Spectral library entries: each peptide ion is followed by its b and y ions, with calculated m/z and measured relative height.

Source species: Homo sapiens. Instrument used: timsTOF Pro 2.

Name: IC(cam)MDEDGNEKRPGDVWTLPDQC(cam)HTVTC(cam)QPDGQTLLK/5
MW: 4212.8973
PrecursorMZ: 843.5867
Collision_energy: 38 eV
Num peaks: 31
274.122 24 b2
373.281 4 y3
436.248 65 y8++
474.329 26 y4
520.189 4 b4
580.292 4 y10++
649.232 4 b5
659.409 29 y6
723.311 40 b12++
764.259 22 b6
774.436 39 y7
809.335 8 b14++
871.488 100 y8
879.419 36 y15++
943.448 19 y16++
951.909 16 b16++
999.547 4 y9
1002.433 9 b17++
1049.488 10 y18++
1058.975 17 b18++
1064.366 4 b9
1106.030 4 y19++
1107.501 10 b19++
1159.578 14 y10
1165.015 4 b20++
1260.625 17 y11
1348.562 14 b11
1428.113 19 b24++
1433.679 19 y25++
1477.647 6 b25++
1528.171 4 b26++

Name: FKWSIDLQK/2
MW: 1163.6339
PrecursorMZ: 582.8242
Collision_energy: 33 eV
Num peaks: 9
275.171 22 y2
276.171 59 b2
388.255 34 y3
462.250 100 b3
503.282 62 y4
616.366 11 y5
703.398 63 y6
889.478 51 y7
890.477 11 b7

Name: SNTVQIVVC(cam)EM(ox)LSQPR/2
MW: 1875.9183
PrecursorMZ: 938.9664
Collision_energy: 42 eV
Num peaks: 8
303.130 72 b3
487.262 47 y4
530.257 29 b5
643.341 100 b6
1001.508 34 b9
1036.455 14 y8
1135.523 14 y9
1234.592 30 y10

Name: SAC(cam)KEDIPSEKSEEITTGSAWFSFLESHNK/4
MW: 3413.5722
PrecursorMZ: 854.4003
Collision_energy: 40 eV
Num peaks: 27
319.107 31 b3
364.190 32 y6++
398.215 89 y3
485.247 73 y4
554.775 61 y9++
559.245 100 b10++
576.245 15 b5
614.289 80 y5
647.814 63 y10++
666.809 63 b12++
683.333 63 y11++
691.272 65 b6
727.373 55 y6
731.330 34 b13++
804.356 52 b7
852.393 86 b15++
874.442 15 y7
953.441 32 b17++
961.474 72 y8
988.440 56 b9
1060.986 32 b20++
1108.542 32 y9
1154.026 83 b21++
1214.077 32 y21++
1294.621 30 y10
1306.119 72 y23++
1365.659 32 y11

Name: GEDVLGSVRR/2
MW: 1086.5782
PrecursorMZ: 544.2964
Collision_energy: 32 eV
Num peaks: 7
302.098 100 b3
401.167 39 b4
517.320 24 y4
574.342 24 y5
687.426 12 y6
901.521 24 y8
913.474 57 b9

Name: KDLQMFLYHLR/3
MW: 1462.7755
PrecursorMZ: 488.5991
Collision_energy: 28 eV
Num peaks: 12
288.203 20 y2
294.666 62 y4++
425.262 19 y3
485.272 20 b4
490.263 36 y7++
554.292 23 y8++
588.325 100 y4
616.312 19 b5
701.409 28 y5
763.381 9 b6
848.478 10 y6
979.518 78 y7

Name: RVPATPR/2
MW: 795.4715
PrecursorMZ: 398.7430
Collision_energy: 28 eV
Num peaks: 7
272.172 37 y2
373.219 19 y3
424.267 23 b4
444.257 32 y4
525.314 41 b5
541.309 67 y5
640.378 100 y6

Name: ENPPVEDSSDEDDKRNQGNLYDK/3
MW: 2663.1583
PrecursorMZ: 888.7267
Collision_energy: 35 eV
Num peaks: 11
244.093 86 b2
341.146 66 b3
618.328 60 y10++
675.842 100 y11++
781.336 17 b7
999.935 75 y17++
1113.991 65 y19++
1162.517 15 y20++
1199.470 20 b11
1202.020 92 b21++
1211.044 60 y21++

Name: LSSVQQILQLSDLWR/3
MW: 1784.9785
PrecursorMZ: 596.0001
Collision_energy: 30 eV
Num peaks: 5
589.309 29 y4
643.341 52 b6
676.341 49 y5
917.484 100 y7
1030.568 59 y8